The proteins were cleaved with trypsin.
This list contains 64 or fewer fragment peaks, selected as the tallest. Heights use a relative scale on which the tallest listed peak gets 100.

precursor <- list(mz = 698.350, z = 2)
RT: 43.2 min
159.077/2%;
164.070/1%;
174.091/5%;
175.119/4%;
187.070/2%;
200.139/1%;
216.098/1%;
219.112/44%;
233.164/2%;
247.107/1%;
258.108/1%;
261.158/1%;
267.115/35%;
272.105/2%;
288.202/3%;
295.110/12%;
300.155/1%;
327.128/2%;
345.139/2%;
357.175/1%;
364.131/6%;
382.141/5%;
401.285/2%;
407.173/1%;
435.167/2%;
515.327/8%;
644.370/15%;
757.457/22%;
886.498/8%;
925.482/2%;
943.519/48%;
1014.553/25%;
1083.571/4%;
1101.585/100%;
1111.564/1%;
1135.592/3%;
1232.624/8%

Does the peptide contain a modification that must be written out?
No, none to report.

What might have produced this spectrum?
YMSAGEIENILR, probability 0.99

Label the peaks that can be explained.
y10+	1101.585
y8+	943.519
a2+	267.115
y9+	1014.553
y6+	757.457
y5+	644.370
b2+	295.110
y11+	1232.624
y4+	515.327
y7+	886.498
b3-H2O+	364.131
b3+	382.141
y1+	175.119
y10-H2O+	1083.571
y2+	288.202
int. SAGE	345.139
int. SA	159.077
b4-H2O+	435.167
int. GE	187.070
y3+	401.285
int. SAG	216.098
int. IEN	357.175
int. AGE	258.108
int. GEI	300.155